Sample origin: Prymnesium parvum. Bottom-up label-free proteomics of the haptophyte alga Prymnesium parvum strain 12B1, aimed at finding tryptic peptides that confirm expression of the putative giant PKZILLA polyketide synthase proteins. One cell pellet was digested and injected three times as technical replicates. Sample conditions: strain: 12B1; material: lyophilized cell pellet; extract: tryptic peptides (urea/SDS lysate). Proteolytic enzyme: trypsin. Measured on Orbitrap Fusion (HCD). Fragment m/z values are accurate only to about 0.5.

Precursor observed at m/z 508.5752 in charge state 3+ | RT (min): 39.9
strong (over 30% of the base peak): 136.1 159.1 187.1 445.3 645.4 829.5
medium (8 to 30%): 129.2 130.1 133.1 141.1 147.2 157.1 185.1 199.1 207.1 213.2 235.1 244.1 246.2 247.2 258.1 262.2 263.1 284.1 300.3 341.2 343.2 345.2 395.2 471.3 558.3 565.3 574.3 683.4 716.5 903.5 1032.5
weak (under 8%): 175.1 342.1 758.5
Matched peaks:
- 147.2: y1
- 246.2: y2
- 343.2: y3
- 471.3: y4
- 683.4: y6
- 903.5: y8
- 1032.5: y9
- 345.2: y9(3+)
- 565.3: y10(2+)
- 645.4: y11(2+)
- 235.1: b2
- 395.2: b3
- 129.2: y1-18
- 829.5: y7-17
- 207.1: a2
- 136.1: immonium Y
Putative IDs: {"YAC[+57.0215]PEGYPDKPVK": "99%"}
Modified residues: carbamidomethylation on C3; Formula: C69H102N16O21S; Monoisotopic mass: 1522.7126 Da; Share of listed intensity explained: 50%; Bonds covered: 9 of 12; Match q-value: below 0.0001; From protein: ATP-grasp domain-containing protein (AB1Y20_020128, A0AB34JWF2); Organism: Prymnesium parvum; Order not fixed by the main ion series: Y1-A2, G6-Y7, P8-D9